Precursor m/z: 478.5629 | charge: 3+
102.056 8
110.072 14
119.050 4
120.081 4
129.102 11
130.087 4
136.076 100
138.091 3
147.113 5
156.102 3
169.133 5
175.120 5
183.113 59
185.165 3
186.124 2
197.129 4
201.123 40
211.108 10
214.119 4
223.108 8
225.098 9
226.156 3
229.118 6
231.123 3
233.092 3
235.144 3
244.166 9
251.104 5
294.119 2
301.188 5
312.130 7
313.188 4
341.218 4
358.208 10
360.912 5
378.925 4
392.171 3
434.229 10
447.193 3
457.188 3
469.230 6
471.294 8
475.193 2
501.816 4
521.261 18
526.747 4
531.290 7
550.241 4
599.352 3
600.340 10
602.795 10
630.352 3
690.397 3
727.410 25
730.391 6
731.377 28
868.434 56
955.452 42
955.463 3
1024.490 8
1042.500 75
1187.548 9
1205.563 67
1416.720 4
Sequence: EVYSSHMQ(deam)LGGPK - strong
Chemical formula: C62H96N16O21S
Monoisotopic mass: 1432.6657 Da
Backbone bonds with an ion: 11 of 12
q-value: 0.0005
Observed mass: 1432.667 Da
Order not shown by the fragments: E1-V2
Fragment annotation: a1+ (102.056), imm H (110.072), y1-H2O+ (129.102), y1-NH3+ (130.087), imm Y (136.076), y1+ (147.113), a2+ (201.123), b2-H2O+ (211.108), YS-CO internal (223.108), SH internal (225.098), y2-H2O+ (226.156), b2+ (229.118), YS-H2O internal (233.092), y2+ (244.166), YS internal (251.104), SSH-H2O internal (294.119), y3+ (301.188), SSH internal (312.130), y4+ (358.208), y9-H2O++ (469.230), y5+ (471.294), YSSH internal (475.193), y6+ (600.340), y7+ (731.377), y8+ (868.434), y9+ (955.463), y10-H2O+ (1024.490), y10+ (1042.500), y11-H2O+ (1187.548), y11+ (1205.563)

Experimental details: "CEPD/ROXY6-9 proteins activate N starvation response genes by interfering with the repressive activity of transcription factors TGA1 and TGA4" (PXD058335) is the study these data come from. Sample organism: Arabidopsis thaliana. Experimental condition: strain: Col-0; material: root; treatment: biotin 150 µM, 1 h; extract: streptavidin pull-down of biotinylated proteins. The digesting enzyme was trypsin. Measurements were performed with Q Exactive HF as the instrument. Where isotope peaks gave a fragment's charge, it was converted to its singly charged m/z.